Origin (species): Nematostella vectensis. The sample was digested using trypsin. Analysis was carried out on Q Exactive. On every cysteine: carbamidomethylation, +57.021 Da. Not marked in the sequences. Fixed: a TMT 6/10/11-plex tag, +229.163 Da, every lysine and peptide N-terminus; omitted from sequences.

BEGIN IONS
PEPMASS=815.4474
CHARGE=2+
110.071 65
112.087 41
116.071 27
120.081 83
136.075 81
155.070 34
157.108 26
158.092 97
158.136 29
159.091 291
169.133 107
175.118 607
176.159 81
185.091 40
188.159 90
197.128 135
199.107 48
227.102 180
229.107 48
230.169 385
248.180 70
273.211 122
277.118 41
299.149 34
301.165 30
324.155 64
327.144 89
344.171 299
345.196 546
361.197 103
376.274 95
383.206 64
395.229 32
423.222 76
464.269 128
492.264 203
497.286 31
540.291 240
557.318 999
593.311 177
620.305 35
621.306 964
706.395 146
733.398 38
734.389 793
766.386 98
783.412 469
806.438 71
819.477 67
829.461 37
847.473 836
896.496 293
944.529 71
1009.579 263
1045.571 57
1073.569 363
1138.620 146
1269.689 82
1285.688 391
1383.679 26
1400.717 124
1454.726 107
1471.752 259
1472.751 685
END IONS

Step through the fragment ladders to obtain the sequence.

Since the precursor at m/z 815.4474 has charge 2+, its neutral mass is 1628.880 Da.

y ladder, starting at 19.018 for water plus a proton, read from the C-terminus:
y1 175.118: +156.100 = R
y2 361.197: +186.079 = W
y4 557.318: +196.121 = maybe P + V; order not shown
y6 783.412: +226.094 = maybe E + P; order not shown
y7 896.496: +113.084 = L/I
y8 1009.579: +113.083 = L/I
y9 1138.620: +129.041 = E
y10 1285.688: +147.068 = F
Spacing between the final y ion and MH+: 344.20 = D with the terminal +229.16

b ladder, read from the N-terminal end, beginning with a proton (1.007):
b1 345.196: +344.189 = D with the terminal +229.16
b2 492.264: +147.068 = F
b3 621.306: +129.042 = E
b4 734.389: +113.083 = L/I
b5 847.473: +113.084 = L/I
b6 944.529: +97.056 = P
b7 1073.569: +129.040 = E
b9 1269.689: +196.120 = maybe P + V; order not shown
Taking water and the last b ion from MH+ leaves 342.19 = maybe R + W; order not shown

That gives DFELLPE<196.120>WR; these steps do not settle the rest. Each L may be isoleucine.

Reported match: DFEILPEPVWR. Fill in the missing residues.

PV accounts for the 196.120 gap (calc. 196.121).
Peptide mass: 1628.877 Da (calculated).

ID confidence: almost certain, 99%
Assignments: [(112.09, "imm. R-NH3"), (120.08, "imm. F"), (157.11, "y1-H2O"), (158.09, "y1-NH3"), (159.09, "imm. W"), (169.13, "internal PV-CO"), (175.12, "y1"), (197.13, "internal PV"), (199.11, "internal PE-CO"), (227.10, "internal PE"), (230.17, "intact tag"), (277.12, "internal FE"), (324.16, "internal PEP"), (344.17, "y2-NH3"), (345.20, "b1"), (361.20, "y2"), (383.21, "y6-H2O^2"), (423.22, "internal PEPV"), (464.27, "a2"), (492.26, "b2"), (540.29, "y4-NH3"), (557.32, "y4"), (593.31, "a3"), (621.31, "b3"), (706.40, "a4"), (734.39, "b4"), (766.39, "y6-NH3"), (783.41, "y6"), (806.44, "precursor-H2O^2"), (819.48, "a5"), (829.46, "b5-H2O"), (847.47, "b5"), (896.50, "y7"), (944.53, "b6"), (1009.58, "y8"), (1045.57, "a7"), (1073.57, "b7"), (1138.62, "y9"), (1269.69, "b9"), (1285.69, "y10")]